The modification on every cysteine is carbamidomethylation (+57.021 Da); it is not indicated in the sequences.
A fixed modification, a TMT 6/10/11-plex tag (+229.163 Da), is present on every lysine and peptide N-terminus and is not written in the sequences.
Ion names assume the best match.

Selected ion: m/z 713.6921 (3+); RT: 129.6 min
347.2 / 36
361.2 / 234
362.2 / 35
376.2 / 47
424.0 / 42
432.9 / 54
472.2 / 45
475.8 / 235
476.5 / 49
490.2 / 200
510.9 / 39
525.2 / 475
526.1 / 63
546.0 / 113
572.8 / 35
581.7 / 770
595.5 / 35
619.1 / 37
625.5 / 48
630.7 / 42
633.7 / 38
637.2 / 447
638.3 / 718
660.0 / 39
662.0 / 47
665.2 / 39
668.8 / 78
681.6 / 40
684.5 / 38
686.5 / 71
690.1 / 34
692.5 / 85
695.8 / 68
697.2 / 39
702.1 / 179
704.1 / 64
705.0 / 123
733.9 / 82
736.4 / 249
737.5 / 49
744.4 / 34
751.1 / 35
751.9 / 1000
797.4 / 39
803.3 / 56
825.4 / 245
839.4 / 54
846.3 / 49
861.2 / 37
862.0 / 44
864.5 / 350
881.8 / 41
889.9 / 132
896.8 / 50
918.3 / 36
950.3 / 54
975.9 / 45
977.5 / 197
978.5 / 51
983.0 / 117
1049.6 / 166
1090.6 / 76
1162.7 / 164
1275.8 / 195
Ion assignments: 361.2 = y3, 490.2 = y4, 637.2 = y5, 736.4 = y6, 864.5 = y7, 977.5 = y8, 1090.6 = y9, 546.0 = y9²⁺, 595.5 = y10²⁺, 668.8 = y11²⁺, 733.9 = y12²⁺, 797.4 = y13²⁺, 803.3 = b5, 475.8 = b6²⁺, 1049.6 = b7, 525.2 = b7²⁺, 1162.7 = b8, 581.7 = b8²⁺, 1275.8 = b9, 638.3 = b9²⁺, 702.1 = b10²⁺, 751.9 = b11²⁺, 825.4 = b12²⁺, 889.9 = b13²⁺, 983.0 = b15²⁺, 472.2 = y4-H2O, 362.2 = y3 iso1, 737.5 = y6 iso1, 978.5 = y8 iso1
Proposed sequence: SDNQEM(+15.99)VLIQVFEGER [99%]
Calculated mass: 2138.0517 Da
Share of listed intensity explained: 80%
Bond coverage: 12 of 15
Protein match: Luminal-binding protein 4 (PAPYR_3039, A0ABQ8UTB7)
Taxon: Paratrimastix pyriformis
Measured neutral mass: 2138.054 Da
Cleavage: one end was not made by the enzyme

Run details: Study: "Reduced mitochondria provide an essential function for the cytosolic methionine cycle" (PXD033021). The sample was taken from Paratrimastix pyriformis. Sample conditions: material: cells; tmt channels: differential centrifugation subcellular fractions (LOPIT). Digest: trypsin. How were the spectra acquired? On Orbitrap Fusion, using CID. Fragment tolerance: 0.5 m/z.